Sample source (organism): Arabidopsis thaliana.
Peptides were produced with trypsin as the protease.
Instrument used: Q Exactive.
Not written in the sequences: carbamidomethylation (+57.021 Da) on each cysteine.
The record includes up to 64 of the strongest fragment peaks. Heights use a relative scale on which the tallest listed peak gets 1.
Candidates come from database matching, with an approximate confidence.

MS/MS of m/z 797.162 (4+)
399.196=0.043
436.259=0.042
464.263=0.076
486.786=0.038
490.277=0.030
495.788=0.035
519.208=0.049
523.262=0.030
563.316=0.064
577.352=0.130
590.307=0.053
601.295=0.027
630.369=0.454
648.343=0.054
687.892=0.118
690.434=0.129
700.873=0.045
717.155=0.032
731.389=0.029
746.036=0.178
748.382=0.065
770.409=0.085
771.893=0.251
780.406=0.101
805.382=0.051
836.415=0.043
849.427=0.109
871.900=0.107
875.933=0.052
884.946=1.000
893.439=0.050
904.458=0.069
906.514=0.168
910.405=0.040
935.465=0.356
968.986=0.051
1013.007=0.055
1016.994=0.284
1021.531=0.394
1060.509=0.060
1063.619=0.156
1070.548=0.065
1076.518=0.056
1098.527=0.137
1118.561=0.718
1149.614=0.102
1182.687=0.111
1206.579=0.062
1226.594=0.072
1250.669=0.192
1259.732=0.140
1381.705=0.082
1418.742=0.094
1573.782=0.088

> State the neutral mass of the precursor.
A neutral mass of 3184.619 Da follows from (m/z − 1.00728) × 4.

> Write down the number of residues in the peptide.
Peptide length = 27 residues.

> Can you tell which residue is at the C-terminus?
R, that is, arginine.

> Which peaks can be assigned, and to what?
436.26  b8-H2O^2
464.26  y4
486.79  b9-H2O^2
495.79  b9^2
519.21  int PEYE
577.35  y5
590.31  y15^3
648.34  b6
690.43  y6
771.89  y13^2
836.42  y14^2
875.93  y15-H2O^2
884.95  y15^2
906.51  y8
935.47  y16^2
1016.99  y17^2
1021.53  y9
1098.53  y18^2
1149.61  y10
1250.67  y11

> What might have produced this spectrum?
AGVKEYKLTYYTPEYETKDTDILAAFR
Assignment confidence: 99%

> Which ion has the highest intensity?
At m/z 884.946 the ion is y15^2, which denotes the last 15 residues (PEYETKDTDILAAFR), charge 2+.